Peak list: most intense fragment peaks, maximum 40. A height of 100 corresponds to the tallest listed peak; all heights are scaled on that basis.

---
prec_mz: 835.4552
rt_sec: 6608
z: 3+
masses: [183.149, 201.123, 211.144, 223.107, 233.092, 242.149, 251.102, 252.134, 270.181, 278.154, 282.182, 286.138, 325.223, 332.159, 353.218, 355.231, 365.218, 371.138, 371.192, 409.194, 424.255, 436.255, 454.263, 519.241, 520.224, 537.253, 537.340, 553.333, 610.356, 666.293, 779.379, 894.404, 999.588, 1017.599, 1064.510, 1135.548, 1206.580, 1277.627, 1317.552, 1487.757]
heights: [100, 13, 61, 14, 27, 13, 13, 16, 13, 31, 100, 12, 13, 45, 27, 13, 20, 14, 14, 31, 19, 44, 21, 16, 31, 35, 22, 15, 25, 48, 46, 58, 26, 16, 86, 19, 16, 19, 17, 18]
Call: YSVLTAVGLLPIAAAGLDIEQMMK
ID confidence: confident
Mods: none
Formula: C113H190N26O33S2
Monoisotopic mass: 2503.3430 Da
Cleavages seen: 12 of 23
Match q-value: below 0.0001
From protein: Glucose-6-phosphate isomerase (pgi, A0A0B6ARQ1)
Precursor neutral mass: 2503.344 Da
Fragment assignments:
278.154  y2+
409.194  y3+
537.253  y4+
666.293  y5+
779.379  y6+
894.404  y7+
1064.510  y9+
1135.548  y10+
1206.580  y11+
1277.627  y12+
1487.757  y14+
251.102  b2+
1017.599  b10+
519.241  y4-H2O+
520.224  y4-NH3+
233.092  b2-H2O+
332.159  b3-H2O+
999.588  b10-H2O+
223.107  a2+
183.149  int LP-CO
211.144  int LP
242.149  int AGL
270.181  int VGL
282.182  int PIA
286.138  int GLD
353.218  int PIAA
371.192  int IEQ
424.255  int PIAAA

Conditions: The sample was obtained from Priestia megaterium NBRC 15308 = ATCC 14581. Sample details: strain: NBRC 15308 (ATCC 14581). Protease used: trypsin. The spectra were recorded on Q Exactive.